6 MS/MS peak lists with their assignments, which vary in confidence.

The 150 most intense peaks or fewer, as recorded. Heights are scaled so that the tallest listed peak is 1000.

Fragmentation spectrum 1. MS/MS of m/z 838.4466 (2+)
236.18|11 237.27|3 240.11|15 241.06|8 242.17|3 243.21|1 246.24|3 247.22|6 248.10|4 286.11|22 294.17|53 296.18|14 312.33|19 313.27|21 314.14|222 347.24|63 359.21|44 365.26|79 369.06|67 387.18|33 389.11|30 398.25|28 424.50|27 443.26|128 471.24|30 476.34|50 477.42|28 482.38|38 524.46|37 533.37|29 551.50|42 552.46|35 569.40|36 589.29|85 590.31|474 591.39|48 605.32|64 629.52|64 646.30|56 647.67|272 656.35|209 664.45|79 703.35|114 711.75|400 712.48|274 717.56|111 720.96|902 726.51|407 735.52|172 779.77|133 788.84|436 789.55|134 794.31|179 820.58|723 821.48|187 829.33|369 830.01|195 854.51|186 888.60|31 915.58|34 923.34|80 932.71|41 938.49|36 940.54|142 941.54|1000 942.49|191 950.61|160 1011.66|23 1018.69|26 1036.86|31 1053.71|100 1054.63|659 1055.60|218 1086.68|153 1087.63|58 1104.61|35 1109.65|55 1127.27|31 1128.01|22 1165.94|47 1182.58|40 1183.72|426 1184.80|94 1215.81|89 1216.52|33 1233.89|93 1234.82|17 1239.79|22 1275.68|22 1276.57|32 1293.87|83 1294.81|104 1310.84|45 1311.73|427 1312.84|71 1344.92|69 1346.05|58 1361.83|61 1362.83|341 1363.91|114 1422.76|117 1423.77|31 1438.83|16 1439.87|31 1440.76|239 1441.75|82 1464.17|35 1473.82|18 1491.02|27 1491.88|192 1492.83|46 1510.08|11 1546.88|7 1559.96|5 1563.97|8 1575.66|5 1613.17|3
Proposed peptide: VK[Label:13C(6)15N(2)]EQELSQK[Label:13C(6)15N(2)]FEER[Label:13C(6)15N(4)] (0.99)
Labelled peaks:
mz,ion
314.14,y2
443.26,y3
590.31,y4
726.51,y5
854.51,y6
941.54,y7
1054.63,y8
1183.72,y9
1311.73,y10
656.35,y10++
1440.76,y11
720.96,y11++
788.84,y12++
365.26,b3
735.52,b6
950.61,b8
1086.68,b9
1362.83,b11
1491.88,b12
1422.76,y11-H2O
347.24,b3-H2O
476.34,b4-NH3
605.32,b5-NH3
717.56,b6-H2O
1215.81,b10-H2O
1344.92,b11-H2O
1473.82,b12-H2O
829.33,precursor-H2O++
591.39,y4 M+1
942.49,y7 M+1
1055.60,y8 M+1
1087.63,b9 M+1
1184.80,y9 M+1
1312.84,y10 M+1
1346.05,b11-H2O M+1
1363.91,b11 M+1
1441.75,y11 M+1
1492.83,b12 M+1

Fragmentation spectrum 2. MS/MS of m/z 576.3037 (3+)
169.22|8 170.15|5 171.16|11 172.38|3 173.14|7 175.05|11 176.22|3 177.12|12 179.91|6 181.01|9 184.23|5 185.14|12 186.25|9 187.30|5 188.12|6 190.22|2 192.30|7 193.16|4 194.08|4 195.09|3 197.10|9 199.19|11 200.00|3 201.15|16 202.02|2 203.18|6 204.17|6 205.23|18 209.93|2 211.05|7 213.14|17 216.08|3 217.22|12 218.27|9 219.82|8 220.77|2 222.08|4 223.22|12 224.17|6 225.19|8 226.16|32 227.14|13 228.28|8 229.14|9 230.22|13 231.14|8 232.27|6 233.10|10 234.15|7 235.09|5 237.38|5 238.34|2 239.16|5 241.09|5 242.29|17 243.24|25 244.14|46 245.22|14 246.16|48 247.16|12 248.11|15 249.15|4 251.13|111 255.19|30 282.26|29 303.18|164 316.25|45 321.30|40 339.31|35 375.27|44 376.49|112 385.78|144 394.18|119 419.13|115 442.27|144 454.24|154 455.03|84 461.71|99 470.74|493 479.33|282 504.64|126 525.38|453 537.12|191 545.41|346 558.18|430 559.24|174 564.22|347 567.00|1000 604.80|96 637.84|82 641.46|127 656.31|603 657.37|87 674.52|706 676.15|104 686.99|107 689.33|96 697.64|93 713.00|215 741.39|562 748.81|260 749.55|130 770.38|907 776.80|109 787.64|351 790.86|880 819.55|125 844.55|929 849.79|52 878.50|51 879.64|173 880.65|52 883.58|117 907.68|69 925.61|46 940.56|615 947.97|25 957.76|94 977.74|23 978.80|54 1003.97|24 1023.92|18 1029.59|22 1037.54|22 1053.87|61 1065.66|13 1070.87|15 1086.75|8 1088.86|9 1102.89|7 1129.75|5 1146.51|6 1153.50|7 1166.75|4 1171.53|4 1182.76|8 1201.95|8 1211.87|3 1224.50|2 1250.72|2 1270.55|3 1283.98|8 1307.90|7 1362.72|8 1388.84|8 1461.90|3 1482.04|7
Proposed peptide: [Carbamidomethyl]-RPNTDELGLEELGVK (0.70)
Labelled peaks:
mz,ion
246.16,y2
303.18,y3
545.41,y5
674.52,y6
787.64,y7
394.18,y7++
844.55,y8
957.76,y9
479.33,y9++
641.46,b5
321.30,b5++
770.38,b6
883.58,b7
442.27,b7++
940.56,b8
470.74,b8++
656.31,b11++
713.00,b12++
741.39,b13++
790.86,b14++
461.71,b8-H2O++

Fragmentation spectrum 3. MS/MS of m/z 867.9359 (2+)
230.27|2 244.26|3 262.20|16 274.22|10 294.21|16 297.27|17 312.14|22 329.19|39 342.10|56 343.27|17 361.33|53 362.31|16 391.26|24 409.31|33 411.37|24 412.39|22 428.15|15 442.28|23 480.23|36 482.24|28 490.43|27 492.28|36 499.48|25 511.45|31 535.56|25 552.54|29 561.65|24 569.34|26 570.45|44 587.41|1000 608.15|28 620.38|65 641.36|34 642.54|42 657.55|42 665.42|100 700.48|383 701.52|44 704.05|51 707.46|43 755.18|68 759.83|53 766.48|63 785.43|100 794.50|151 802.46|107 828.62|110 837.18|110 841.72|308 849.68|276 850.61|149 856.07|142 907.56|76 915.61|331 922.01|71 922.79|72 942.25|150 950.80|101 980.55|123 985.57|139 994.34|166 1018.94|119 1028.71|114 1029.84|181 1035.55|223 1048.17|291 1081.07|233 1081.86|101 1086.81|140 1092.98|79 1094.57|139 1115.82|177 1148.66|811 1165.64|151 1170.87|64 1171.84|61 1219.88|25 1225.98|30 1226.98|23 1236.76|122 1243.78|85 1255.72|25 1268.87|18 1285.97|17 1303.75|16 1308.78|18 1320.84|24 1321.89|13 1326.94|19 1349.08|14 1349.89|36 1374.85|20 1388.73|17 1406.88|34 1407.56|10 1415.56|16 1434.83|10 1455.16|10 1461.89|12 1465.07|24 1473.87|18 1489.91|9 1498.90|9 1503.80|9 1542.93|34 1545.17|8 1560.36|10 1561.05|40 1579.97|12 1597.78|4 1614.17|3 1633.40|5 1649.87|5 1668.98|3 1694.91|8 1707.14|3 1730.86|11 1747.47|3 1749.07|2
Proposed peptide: [Carbamidomethyl]-GDVYQSLSQLPESVR (0.75)
Labelled peaks:
mz,ion
361.33,y3
490.43,y4
587.41,y5
700.48,y6
828.62,y7
915.61,y8
1028.71,y9
1115.82,y10
1243.78,y11
1406.88,y12
704.05,y12++
329.19,b3
492.28,b4
620.38,b5
707.46,b6
907.56,b8
1035.55,b9
1148.66,b10
1374.85,b12
569.34,y5-H2O
570.45,y5-NH3
802.46,b7-H2O
1542.93,b14-H2O
362.31,y3 M+1
701.52,y6 M+1

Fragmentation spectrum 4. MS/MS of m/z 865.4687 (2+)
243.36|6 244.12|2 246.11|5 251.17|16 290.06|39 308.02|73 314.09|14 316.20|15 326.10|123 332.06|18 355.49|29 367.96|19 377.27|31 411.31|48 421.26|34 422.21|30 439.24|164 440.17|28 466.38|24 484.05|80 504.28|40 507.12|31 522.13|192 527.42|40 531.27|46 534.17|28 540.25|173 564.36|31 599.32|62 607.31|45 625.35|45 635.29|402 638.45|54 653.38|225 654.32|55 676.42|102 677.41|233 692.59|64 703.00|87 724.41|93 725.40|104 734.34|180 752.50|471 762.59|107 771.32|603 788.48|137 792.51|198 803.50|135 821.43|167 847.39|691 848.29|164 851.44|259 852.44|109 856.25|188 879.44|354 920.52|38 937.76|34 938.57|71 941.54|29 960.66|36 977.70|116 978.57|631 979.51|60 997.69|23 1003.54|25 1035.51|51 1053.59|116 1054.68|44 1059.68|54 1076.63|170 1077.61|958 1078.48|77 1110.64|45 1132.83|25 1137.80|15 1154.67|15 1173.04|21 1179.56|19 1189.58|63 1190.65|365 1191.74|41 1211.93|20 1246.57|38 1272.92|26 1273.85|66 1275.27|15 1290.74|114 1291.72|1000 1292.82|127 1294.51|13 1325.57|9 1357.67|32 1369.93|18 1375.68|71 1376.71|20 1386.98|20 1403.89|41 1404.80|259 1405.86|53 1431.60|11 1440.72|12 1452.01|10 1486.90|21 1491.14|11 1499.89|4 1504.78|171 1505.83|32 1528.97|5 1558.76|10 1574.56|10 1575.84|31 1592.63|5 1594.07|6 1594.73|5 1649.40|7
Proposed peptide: TSHITIVVSDGK[Label:13C(6)15N(2)]EEAK[Label:13C(6)15N(2)] (0.99)
Labelled peaks:
mz,ion
677.41,y6
792.51,y7
879.44,y8
978.57,y9
1077.61,y10
1190.65,y11
1291.72,y12
1404.80,y13
703.00,y13++
771.32,y14++
326.10,b3
439.24,b4
540.25,b5
653.38,b6
752.50,b7
851.44,b8
938.57,b9
1053.59,b10
1110.64,b11
1246.57,b12
1375.68,b13
1504.78,b14
1575.84,b15
788.48,b15++
1059.68,y10-H2O
1273.85,y12-H2O
762.59,y14-H2O++
421.26,b4-H2O
635.29,b6-H2O
734.34,b7-H2O
920.52,b9-H2O
1035.51,b10-H2O
1357.67,b13-H2O
1486.90,b14-H2O
411.31,a4
625.35,a6
724.41,a7
856.25,precursor-H2O++
440.17,b4 M+1
654.32,b6 M+1
852.44,b8 M+1
979.51,y9 M+1
1054.68,b10 M+1
1078.48,y10 M+1
1191.74,y11 M+1
1292.82,y12 M+1
1376.71,b13 M+1
1405.86,y13 M+1
1505.83,b14 M+1

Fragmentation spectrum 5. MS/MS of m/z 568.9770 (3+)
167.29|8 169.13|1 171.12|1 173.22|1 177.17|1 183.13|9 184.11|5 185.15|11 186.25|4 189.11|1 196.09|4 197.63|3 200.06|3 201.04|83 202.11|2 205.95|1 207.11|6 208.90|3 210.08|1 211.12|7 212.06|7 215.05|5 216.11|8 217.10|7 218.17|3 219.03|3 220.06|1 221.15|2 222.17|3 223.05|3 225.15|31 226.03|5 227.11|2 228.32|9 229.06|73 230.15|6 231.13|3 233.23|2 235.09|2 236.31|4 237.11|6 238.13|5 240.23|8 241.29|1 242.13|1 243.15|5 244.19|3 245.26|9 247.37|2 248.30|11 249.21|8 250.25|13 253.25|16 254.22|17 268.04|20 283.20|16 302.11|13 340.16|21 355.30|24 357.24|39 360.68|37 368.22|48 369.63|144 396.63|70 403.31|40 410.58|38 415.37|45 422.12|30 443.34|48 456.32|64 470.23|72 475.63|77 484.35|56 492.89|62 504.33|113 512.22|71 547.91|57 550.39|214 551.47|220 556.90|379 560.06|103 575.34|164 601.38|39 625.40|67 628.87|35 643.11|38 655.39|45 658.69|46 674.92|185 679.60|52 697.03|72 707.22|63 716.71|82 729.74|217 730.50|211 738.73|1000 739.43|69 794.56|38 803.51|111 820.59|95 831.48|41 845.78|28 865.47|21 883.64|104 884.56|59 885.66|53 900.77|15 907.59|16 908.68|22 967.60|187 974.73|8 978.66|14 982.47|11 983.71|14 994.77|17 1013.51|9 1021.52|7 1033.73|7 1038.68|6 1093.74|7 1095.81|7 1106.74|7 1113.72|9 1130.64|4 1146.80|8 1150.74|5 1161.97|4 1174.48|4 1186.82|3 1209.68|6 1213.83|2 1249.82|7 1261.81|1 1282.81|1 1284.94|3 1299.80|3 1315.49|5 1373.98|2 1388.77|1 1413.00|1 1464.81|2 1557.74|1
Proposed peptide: VEQVK[Label:13C(6)15N(2)]DLFYATFTK[Label:13C(6)15N(2)] (0.99)
Labelled peaks:
mz,ion
403.31,y3
504.33,y4
575.34,y5
369.63,y6++
443.34,y7++
625.40,y10++
674.92,y11++
803.51,y13++
229.06,b2
357.24,b3
456.32,b4
820.59,b7
967.60,b8
484.35,b8++
601.38,b10++
794.56,y13-H2O++
340.16,b3-NH3
716.71,b12-H2O++
201.04,a2
556.90,b9-H2O++ or y9++
738.73,y12++ or y6

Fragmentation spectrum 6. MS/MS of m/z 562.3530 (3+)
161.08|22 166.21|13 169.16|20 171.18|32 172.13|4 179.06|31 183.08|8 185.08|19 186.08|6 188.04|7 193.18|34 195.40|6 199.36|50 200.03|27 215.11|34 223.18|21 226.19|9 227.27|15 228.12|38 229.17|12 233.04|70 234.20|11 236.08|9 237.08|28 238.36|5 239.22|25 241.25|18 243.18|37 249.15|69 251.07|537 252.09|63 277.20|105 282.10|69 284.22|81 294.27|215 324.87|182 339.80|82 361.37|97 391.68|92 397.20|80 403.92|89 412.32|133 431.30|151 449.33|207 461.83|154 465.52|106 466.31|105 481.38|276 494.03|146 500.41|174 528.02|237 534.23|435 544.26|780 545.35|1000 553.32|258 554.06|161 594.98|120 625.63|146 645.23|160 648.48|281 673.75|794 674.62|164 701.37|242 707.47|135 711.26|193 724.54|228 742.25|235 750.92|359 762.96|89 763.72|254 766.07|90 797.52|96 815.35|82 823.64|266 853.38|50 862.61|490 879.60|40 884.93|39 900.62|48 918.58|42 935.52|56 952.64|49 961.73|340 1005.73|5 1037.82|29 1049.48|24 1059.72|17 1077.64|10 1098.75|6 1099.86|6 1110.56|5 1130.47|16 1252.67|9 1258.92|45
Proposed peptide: LAVIGNGVVVDPVALLK[Label:13C(6)15N(2)] (0.99)
Labelled peaks:
mz,ion
648.48,y6
324.87,y6++
763.72,y7
862.61,y8
961.73,y9
481.38,y9++
645.23,y13++
750.92,y15++
284.22,b3
724.54,b8
823.64,b9
412.32,b9++
461.83,b10++
1037.82,b11
766.07,b16++
742.25,y15-H2O++
707.47,b8-NH3

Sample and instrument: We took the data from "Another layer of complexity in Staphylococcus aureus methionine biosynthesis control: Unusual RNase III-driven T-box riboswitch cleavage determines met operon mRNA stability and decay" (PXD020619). The origin of the sample is Staphylococcus aureus subsp. aureus str. Newman. The proteins underwent trypsin digestion. The fragment scans are low resolution (about ±0.5 m/z).